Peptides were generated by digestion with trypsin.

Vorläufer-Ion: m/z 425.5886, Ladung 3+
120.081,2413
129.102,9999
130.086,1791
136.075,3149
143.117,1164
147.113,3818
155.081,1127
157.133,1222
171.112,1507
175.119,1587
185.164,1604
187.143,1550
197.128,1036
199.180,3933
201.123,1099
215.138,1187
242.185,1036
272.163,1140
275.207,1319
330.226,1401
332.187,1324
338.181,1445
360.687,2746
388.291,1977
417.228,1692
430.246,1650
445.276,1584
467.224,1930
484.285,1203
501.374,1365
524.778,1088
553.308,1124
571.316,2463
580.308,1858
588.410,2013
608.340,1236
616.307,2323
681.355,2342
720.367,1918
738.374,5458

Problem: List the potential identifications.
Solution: KGPFADASLLKK
Chance of being right: 0.99
Lower-ranked matches: none found

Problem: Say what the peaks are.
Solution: imm(F) = 120.081, y(1)-H2O = 129.102, y(1)-NH3 = 130.086, y(1) = 147.113, y(2) = 275.207, y(6)²⁺ = 330.226, y(3) = 388.291, b(4) = 430.246, y(4) = 501.374, y(5) = 588.410, b(6) = 616.307
Apparently also in the isolation window: VRDLSPYIGQK/3 at m/z 425.91, with y(4) = 445.276, b(4) = 484.285, b(5) = 571.316, y(5) = 608.340